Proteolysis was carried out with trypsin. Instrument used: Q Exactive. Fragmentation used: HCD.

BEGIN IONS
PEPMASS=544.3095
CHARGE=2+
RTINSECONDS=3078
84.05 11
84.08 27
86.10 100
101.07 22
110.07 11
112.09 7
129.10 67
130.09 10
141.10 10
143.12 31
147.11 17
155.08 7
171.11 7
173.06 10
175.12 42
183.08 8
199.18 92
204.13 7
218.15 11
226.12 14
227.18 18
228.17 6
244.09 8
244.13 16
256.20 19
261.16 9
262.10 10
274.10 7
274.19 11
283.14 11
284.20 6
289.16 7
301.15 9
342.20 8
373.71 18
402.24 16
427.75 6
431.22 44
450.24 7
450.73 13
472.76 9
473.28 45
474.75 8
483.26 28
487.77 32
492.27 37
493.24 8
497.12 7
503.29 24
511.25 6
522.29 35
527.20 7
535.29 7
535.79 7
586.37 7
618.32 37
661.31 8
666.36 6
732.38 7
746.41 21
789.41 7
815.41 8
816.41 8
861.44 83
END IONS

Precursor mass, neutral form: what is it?
1086.604 Da, which is the difference m/z − 1.00728 multiplied by 2.

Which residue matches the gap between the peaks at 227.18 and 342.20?
The spacing of 115.02 matches aspartate (D), whose residue mass is 115.03.

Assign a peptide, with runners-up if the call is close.
LIDKDTQVR (99%)

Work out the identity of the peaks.
86.10 (immonium L/I); 199.18 (a2); 861.44 (y7); 431.22 (y7++); 175.12 (y1); 618.32 (y5); 487.77 (y8++); 84.08 (immonium K-NH3); 503.29 (y4); 101.07 (immonium Q); 746.41 (y6); 373.71 (y6++); 227.18 (b2); 402.24 (y3); 244.13 (internal DK); 84.05 (immonium Q-NH3); 274.19 (y2); 301.15 (y5-NH3++); 342.20 (b3); 112.09 (immonium R-NH3)

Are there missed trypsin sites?
The sequence shows 1: after K4.